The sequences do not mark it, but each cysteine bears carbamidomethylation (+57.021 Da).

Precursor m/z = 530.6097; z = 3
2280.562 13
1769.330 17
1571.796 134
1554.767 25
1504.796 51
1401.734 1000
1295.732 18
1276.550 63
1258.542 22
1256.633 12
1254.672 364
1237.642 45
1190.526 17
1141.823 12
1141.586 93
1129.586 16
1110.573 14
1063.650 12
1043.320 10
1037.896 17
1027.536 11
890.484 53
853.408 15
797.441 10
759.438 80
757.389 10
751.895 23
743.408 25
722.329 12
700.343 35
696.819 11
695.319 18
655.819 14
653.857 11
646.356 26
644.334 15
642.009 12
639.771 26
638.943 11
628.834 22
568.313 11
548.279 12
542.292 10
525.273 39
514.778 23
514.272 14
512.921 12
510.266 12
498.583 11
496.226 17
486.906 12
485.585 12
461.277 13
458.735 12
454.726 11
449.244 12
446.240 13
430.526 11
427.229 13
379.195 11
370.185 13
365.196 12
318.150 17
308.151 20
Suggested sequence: STFINHMLGQSVQK - 99%
PTMs: none
Formula: C69H112N20O21S
Calculated monoisotopic mass: 1588.8032 Da
Precursor mass error: +2.6 ppm
Neutral mass: 1588.807 Da
Order taken from the database: G9-Q10, S11-K14
Peak annotations:
b(3)-H2O: 318.150
int. INH: 365.196
b(4): 449.244
y(4): 461.277
y(9) 2+: 514.272
y(6): 646.356
b(6): 700.343
y(13) 2+: 751.895
y(7): 759.438
y(8): 890.484
y(9): 1027.536
y(10): 1141.586
y(11)-NH3: 1237.642
y(11): 1254.672
y(12): 1401.734

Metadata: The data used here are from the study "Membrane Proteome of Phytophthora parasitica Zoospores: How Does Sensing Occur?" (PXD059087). In terms of species, the sample is from Phytophthora nicotianae. The sample: material: zoospore flagella membrane fraction; time: zoospore stage; medium: V8 liquid medium, then 2% water agar for 7 days, zoospores released in water; extract: membrane-enriched (Mem-PER), SDS-PAGE gel band in-gel tryptic digest. The protease used was trypsin. Mass spectrometer used: timsTOF Pro.